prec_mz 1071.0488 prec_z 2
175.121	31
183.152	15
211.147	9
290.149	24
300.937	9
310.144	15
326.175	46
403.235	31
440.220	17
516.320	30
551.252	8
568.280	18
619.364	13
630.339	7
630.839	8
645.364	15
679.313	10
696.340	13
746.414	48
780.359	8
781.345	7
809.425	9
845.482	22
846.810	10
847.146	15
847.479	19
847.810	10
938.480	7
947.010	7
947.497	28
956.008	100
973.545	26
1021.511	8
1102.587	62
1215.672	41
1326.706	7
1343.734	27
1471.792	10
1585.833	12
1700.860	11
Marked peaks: 175.121 = y1 | 183.152 = int(PL-28) | 211.147 = int(PL) | 290.149 = y2 | 310.144 = b3-18 | 326.175 = int(PLD) | 403.235 = y3 | 440.220 = int(PLDN) | 516.320 = y4 | 568.280 = int(PLDNQ) | 645.364 = y5 | 696.340 = int(PLDNQQ) | 746.414 = y6 | 780.359 = b7-18 | 781.345 = b7-17 | 845.482 = y7 | 947.010 = y16-18^2+ | 947.497 = y16-17^2+ | 956.008 = y16^2+ | 973.545 = y8 | 1021.511 = b9-18 | 1102.587 = y9 | 1215.672 = y10 | 1326.706 = y11-17 | 1343.734 = y11 | 1471.792 = y12 | 1585.833 = y13 | 1700.860 = y14
Proposed sequence: ETPLDNQQIEQVTELLDR - 99%
Elemental formula: C90H149N25O35 | Calculated mass: 2140.0648 Da | Precursor error: +8.5 ppm | Share of listed intensity explained: 85% | Bonds covered: 15 of 17 | Observed mass: 2140.083 Da | Order not fixed by the main ion series: E1-T2, P3-L4

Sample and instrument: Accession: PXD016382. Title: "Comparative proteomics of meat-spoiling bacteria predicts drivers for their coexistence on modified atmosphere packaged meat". Sample conditions: material: bacterial cells; medium: meat simulation medium; time: exponential growth phase. The enzyme used for digestion was trypsin. The spectra come from Q Exactive HF-X, and fragmentation was by HCD.